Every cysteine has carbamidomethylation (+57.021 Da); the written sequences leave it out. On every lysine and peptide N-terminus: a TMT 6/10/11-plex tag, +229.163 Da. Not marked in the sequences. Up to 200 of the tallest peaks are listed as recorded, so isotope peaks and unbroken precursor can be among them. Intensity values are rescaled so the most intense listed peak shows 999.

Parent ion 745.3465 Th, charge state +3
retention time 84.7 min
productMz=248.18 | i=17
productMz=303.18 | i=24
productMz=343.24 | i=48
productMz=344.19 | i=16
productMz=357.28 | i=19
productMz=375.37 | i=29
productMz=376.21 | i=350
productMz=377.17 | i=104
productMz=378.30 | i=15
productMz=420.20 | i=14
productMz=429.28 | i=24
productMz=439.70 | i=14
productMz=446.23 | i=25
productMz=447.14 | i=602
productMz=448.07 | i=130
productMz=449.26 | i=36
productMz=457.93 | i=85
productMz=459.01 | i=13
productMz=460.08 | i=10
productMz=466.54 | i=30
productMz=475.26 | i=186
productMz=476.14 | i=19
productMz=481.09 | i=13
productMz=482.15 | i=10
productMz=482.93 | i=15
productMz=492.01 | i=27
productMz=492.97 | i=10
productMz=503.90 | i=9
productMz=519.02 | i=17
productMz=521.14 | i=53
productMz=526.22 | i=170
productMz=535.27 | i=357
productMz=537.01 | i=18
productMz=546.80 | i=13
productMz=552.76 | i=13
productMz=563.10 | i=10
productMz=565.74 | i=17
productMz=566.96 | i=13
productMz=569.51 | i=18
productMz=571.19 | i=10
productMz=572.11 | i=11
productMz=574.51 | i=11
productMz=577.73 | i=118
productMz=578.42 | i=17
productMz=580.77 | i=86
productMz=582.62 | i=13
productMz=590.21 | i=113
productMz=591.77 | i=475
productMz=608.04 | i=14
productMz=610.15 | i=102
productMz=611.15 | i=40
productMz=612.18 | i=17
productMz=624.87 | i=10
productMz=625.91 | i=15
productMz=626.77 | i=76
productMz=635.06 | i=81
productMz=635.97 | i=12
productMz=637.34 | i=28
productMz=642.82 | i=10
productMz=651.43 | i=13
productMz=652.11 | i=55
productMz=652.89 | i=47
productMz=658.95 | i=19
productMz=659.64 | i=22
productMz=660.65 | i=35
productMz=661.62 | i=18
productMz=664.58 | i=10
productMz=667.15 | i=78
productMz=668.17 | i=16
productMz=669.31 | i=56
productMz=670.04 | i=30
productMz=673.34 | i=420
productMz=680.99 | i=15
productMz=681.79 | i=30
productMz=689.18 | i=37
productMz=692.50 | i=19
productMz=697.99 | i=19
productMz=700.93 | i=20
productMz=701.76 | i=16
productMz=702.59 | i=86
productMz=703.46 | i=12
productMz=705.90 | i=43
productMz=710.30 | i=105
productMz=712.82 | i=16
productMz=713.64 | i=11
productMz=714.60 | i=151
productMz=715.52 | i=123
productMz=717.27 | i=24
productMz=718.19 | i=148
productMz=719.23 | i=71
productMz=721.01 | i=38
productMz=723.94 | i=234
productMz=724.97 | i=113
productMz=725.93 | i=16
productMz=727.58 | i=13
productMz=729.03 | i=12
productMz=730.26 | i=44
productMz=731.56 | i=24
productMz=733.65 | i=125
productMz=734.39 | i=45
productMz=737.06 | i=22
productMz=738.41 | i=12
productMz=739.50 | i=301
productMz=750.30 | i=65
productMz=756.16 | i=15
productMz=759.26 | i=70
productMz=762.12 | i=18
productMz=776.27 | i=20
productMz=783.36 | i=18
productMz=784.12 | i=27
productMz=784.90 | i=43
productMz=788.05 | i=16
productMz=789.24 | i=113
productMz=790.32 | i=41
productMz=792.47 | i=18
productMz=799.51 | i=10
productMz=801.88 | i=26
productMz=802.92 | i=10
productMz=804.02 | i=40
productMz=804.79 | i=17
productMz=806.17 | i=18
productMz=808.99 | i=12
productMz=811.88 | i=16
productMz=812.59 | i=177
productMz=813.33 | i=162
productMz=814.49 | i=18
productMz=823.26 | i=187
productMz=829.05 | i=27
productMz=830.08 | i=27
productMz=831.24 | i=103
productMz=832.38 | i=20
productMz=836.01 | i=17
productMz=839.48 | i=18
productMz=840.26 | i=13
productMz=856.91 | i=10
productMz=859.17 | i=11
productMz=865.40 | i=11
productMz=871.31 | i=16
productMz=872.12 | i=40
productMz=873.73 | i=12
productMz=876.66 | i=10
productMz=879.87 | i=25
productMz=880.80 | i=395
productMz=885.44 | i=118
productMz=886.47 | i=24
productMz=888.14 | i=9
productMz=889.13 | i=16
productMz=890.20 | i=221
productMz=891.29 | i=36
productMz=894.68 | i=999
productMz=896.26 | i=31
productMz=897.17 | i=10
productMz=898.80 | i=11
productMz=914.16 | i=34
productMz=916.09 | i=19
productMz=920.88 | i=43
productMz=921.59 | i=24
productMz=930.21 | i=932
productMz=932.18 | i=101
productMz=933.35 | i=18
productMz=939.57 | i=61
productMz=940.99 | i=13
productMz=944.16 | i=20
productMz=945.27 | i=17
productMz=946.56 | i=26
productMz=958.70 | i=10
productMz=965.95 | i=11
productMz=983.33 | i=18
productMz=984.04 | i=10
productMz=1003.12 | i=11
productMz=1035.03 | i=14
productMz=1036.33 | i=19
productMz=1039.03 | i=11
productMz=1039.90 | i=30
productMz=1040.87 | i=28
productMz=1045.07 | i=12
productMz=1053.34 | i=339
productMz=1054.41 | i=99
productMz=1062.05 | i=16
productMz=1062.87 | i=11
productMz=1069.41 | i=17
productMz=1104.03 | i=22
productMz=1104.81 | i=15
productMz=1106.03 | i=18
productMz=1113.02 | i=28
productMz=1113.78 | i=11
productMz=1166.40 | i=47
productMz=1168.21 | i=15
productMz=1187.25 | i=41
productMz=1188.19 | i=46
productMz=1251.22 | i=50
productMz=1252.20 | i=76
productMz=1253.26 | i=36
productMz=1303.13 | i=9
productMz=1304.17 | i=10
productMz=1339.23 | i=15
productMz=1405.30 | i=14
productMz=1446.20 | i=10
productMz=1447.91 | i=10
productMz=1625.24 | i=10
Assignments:
376.21: y1
447.14: y2
610.15: y3
667.15: y4
896.26: y7
946.56: y15++
343.24: b1
457.93: b2
669.31: b4
944.16: b6
812.59: b13++
894.68: b14++
930.21: b15++
831.24: y13-H2O++
885.44: b14-H2O++
739.50: precursor-H2O+++
377.17: y1 isotope
448.07: y2 isotope
459.01: b2 isotope
611.15: y3 isotope
668.17: y4 isotope
897.17: y7 isotope
Suggested sequence: IDPNCDCFSGDGGYAK (confidence 0.99)
PTMs: only the fixed ones | Elemental formula: C89[13C]8H146N22[15N]2O32S2 | Mass error: -0.4 ppm | Intensity explained: 35% | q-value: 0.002 | Order not fixed by the main ion series: P3-N4, C5-D6, C7-S9, G10-G12

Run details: Sample: Mus musculus. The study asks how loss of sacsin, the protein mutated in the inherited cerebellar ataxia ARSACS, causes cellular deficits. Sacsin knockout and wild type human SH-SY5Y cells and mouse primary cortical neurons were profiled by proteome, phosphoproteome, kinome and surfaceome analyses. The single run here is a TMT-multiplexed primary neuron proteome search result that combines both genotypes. Enzymatic digestion was performed using trypsin. Fragmented using CID. The fragment scans are low resolution (about ±0.5 m/z).